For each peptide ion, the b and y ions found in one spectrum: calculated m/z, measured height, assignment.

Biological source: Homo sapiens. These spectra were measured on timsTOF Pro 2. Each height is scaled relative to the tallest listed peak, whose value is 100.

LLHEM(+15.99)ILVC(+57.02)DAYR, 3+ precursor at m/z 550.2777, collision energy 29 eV
#1 pic 640.312 intensité 100.00 = b5
#2 pic 783.345 intensité 81.10 = y6
#3 pic 753.396 intensité 70.80 = b6
#4 pic 684.277 intensité 67.04 = y5
#5 pic 965.549 intensité 61.62 = b8
#6 pic 896.429 intensité 61.08 = y7
#7 pic 524.246 intensité 52.98 = y4
#8 pic 866.480 intensité 47.56 = b7
#9 pic 493.277 intensité 23.78 = b4

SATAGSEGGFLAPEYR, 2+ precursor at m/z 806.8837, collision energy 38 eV
#1 pic 564.278 intensité 100.00 = y4
#2 pic 1049.490 intensité 43.46 = b12
#3 pic 1009.510 intensité 42.29 = y9
#4 pic 338.182 intensité 38.31 = y2
#5 pic 635.315 intensité 38.09 = y5
#6 pic 260.124 intensité 36.91 = b3
#7 pic 604.257 intensité 34.35 = b7
#8 pic 475.215 intensité 34.11 = b6
#9 pic 952.489 intensité 33.89 = y8
#10 pic 467.225 intensité 30.15 = y3
#11 pic 748.399 intensité 28.52 = y6
#12 pic 895.467 intensité 27.56 = y7
#13 pic 865.369 intensité 26.88 = b10
#14 pic 978.453 intensité 26.88 = b11
#15 pic 718.300 intensité 24.77 = b9
#16 pic 331.161 intensité 23.83 = b4
#17 pic 661.279 intensité 23.83 = b8
#18 pic 1146.543 intensité 23.13 = b13
#19 pic 388.183 intensité 21.50 = b5
#20 pic 1282.606 intensité 21.26 = y12
#21 pic 1138.553 intensité 17.53 = y10
#22 pic 1225.585 intensité 15.42 = y11
#23 pic 1353.643 intensité 6.54 = y13
#24 pic 1275.585 intensité 6.31 = b14

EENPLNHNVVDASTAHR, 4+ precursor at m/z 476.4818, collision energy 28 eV
#1 pic 383.215 intensité 100.00 = y3
#2 pic 286.151 intensité 91.55 = y5^2+
#3 pic 856.427 intensité 83.54 = y8
#4 pic 484.263 intensité 70.41 = y4
#5 pic 379.183 intensité 68.99 = y7^2+
#6 pic 603.802 intensité 62.89 = y11^2+
#7 pic 321.670 intensité 59.62 = y6^2+
#8 pic 642.332 intensité 52.59 = y6
#9 pic 583.272 intensité 51.17 = b5
#10 pic 717.366 intensité 50.24 = y13^2+
#11 pic 757.359 intensité 49.76 = y7
#12 pic 571.295 intensité 35.21 = y5
#13 pic 259.092 intensité 16.43 = b2

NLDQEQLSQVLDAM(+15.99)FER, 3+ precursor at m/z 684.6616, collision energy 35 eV
#1 pic 1056.496 intensité 100.00 = b9
#2 pic 562.774 intensité 94.77 = y9^2+
#3 pic 928.437 intensité 79.59 = b8
#4 pic 471.220 intensité 78.27 = b4
#5 pic 996.482 intensité 77.01 = y8
#6 pic 728.321 intensité 73.05 = b6
#7 pic 451.230 intensité 61.83 = y3
#8 pic 600.262 intensité 61.83 = b5
#9 pic 897.413 intensité 60.56 = y7
#10 pic 784.329 intensité 59.90 = y6
#11 pic 669.302 intensité 56.60 = y5
#12 pic 841.405 intensité 55.28 = b7
#13 pic 855.412 intensité 40.79 = y14^2+

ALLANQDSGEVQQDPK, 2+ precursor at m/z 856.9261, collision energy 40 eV
#1 pic 987.474 intensité 100.00 = y9
#2 pic 615.310 intensité 83.35 = y5
#3 pic 298.213 intensité 66.21 = b3
#4 pic 369.250 intensité 62.06 = b4
#5 pic 611.351 intensité 60.64 = b6
#6 pic 1469.687 intensité 59.72 = b14
#7 pic 244.166 intensité 55.57 = y2
#8 pic 999.474 intensité 50.93 = b10
#9 pic 813.410 intensité 50.44 = b8
#10 pic 359.193 intensité 49.54 = y3
#11 pic 1102.501 intensité 46.75 = y10
#12 pic 1344.603 intensité 45.83 = y12
#13 pic 870.432 intensité 43.07 = b9
#14 pic 714.378 intensité 40.75 = y6
#15 pic 1354.660 intensité 40.75 = b13
#16 pic 843.421 intensité 39.82 = y7
#17 pic 1098.543 intensité 37.50 = b11
#18 pic 483.293 intensité 34.25 = b5
#19 pic 900.442 intensité 29.17 = y8
#20 pic 726.378 intensité 27.32 = b7
#21 pic 487.251 intensité 19.45 = y4

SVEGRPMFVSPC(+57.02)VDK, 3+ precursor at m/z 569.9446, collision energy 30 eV
#1 pic 696.842 intensité 100.00 = y12^2+
#2 pic 705.324 intensité 78.76 = y6
#3 pic 810.897 intensité 65.72 = y14^2+
#4 pic 904.435 intensité 51.71 = b8
#5 pic 761.363 intensité 50.24 = y13^2+
#6 pic 618.292 intensité 46.85 = y5
#7 pic 361.208 intensité 40.58 = y3
#8 pic 1090.535 intensité 26.10 = b10

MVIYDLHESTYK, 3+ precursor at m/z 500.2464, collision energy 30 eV
#1 pic 578.269 intensité 100.00 = y9^2+
#2 pic 634.812 intensité 65.48 = y10^2+
#3 pic 992.468 intensité 54.54 = y8
#4 pic 877.441 intensité 51.71 = y7
#5 pic 498.256 intensité 50.93 = y4
#6 pic 439.224 intensité 49.88 = y7^2+
#7 pic 496.738 intensité 44.41 = y8^2+
#8 pic 382.682 intensité 40.26 = y6^2+
#9 pic 411.224 intensité 38.45 = y3
#10 pic 735.375 intensité 37.40 = b6
#11 pic 627.298 intensité 34.28 = y5
#12 pic 764.357 intensité 27.27 = y6
#13 pic 1155.532 intensité 21.04 = y9
#14 pic 1268.616 intensité 19.48 = y10

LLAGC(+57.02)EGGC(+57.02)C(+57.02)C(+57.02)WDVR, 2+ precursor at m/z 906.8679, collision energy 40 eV
#1 pic 389.214 intensité 100.00 = y3
#2 pic 895.355 intensité 91.21 = y6
#3 pic 1424.521 intensité 73.10 = b12
#4 pic 575.294 intensité 70.75 = y4
#5 pic 1169.428 intensité 56.74 = y9
#6 pic 1298.471 intensité 56.74 = y10
#7 pic 1112.407 intensité 54.98 = y8
#8 pic 644.307 intensité 37.43 = b6

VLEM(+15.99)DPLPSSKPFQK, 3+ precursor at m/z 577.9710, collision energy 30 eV
#1 pic 695.855 intensité 100.00 = y12^2+
#2 pic 459.756 intensité 99.49 = y8^2+
#3 pic 816.919 intensité 75.86 = y14^2+
#4 pic 564.824 intensité 73.40 = y10^2+
#5 pic 604.265 intensité 71.00 = b5
#6 pic 1128.641 intensité 70.55 = y10
#7 pic 622.338 intensité 65.18 = y11^2+
#8 pic 821.452 intensité 62.79 = y7
#9 pic 760.377 intensité 59.87 = y13^2+
#10 pic 1031.588 intensité 48.32 = y9
#11 pic 734.420 intensité 47.83 = y6
#12 pic 918.504 intensité 45.89 = y8
#13 pic 701.317 intensité 40.58 = b6
#14 pic 814.401 intensité 33.33 = b7
#15 pic 519.293 intensité 5.31 = y4

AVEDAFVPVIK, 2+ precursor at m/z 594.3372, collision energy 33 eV
#1 pic 456.318 intensité 100.00 = y4
#2 pic 260.197 intensité 92.29 = y2
#3 pic 702.455 intensité 92.29 = y6
#4 pic 1017.562 intensité 66.65 = y9
#5 pic 888.519 intensité 63.67 = y8
#6 pic 555.386 intensité 61.13 = y5
#7 pic 300.155 intensité 54.30 = b3
#8 pic 773.492 intensité 45.73 = y7
#9 pic 415.182 intensité 44.87 = b4
#10 pic 486.219 intensité 31.20 = b5
#11 pic 633.288 intensité 30.35 = b6

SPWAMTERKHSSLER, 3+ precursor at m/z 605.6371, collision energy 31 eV
#1 pic 815.910 intensité 100.00 = y13^2+
#2 pic 722.870 intensité 69.78 = y12^2+
#3 pic 699.833 intensité 58.79 = b12^2+
#4 pic 728.369 intensité 53.08 = y6
#5 pic 480.224 intensité 50.63 = b8^2+
#6 pic 687.351 intensité 17.55 = y11^2+

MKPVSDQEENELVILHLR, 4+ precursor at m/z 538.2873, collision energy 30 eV
#1 pic 651.430 intensité 100.00 = y5
#2 pic 329.665 intensité 89.99 = b6^2+
#3 pic 425.262 intensité 78.27 = y3
#4 pic 538.346 intensité 73.10 = y4
#5 pic 553.838 intensité 72.41 = y9^2+
#6 pic 496.816 intensité 65.53 = y8^2+
#7 pic 750.498 intensité 64.84 = y6
#8 pic 288.203 intensité 63.09 = y2
#9 pic 375.753 intensité 58.64 = y6^2+
#10 pic 786.381 intensité 55.86 = b7
#11 pic 260.143 intensité 55.18 = b2
#12 pic 579.758 intensité 47.24 = b10^2+
#13 pic 1364.753 intensité 47.24 = y11
#14 pic 915.424 intensité 43.80 = b8
#15 pic 863.583 intensité 42.41 = y7
#16 pic 1044.467 intensité 42.07 = b9
#17 pic 658.323 intensité 36.55 = b6
#18 pic 456.264 intensité 35.86 = b4
#19 pic 992.625 intensité 34.47 = y8
#20 pic 618.359 intensité 32.08 = y10^2+
#21 pic 746.910 intensité 25.85 = y12^2+
#22 pic 863.440 intensité 25.85 = b15^2+
#23 pic 326.219 intensité 23.11 = y5^2+
#24 pic 1106.668 intensité 21.37 = y9

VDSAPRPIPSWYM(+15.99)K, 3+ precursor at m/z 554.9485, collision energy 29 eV
#1 pic 724.871 intensité 100.00 = y12^2+
#2 pic 1037.512 intensité 53.42 = y8
#3 pic 294.148 intensité 47.68 = y2
#4 pic 782.385 intensité 44.38 = y13^2+
#5 pic 645.837 intensité 37.52 = y10^2+
#6 pic 302.135 intensité 33.42 = b3
#7 pic 836.462 intensité 32.06 = b8
#8 pic 414.191 intensité 30.42 = y6^2+
#9 pic 457.212 intensité 30.13 = y3
#10 pic 519.260 intensité 29.86 = y8^2+
#11 pic 626.326 intensité 27.66 = b6
#12 pic 827.376 intensité 23.84 = y6
#13 pic 215.103 intensité 17.81 = b2
#14 pic 730.323 intensité 14.53 = y5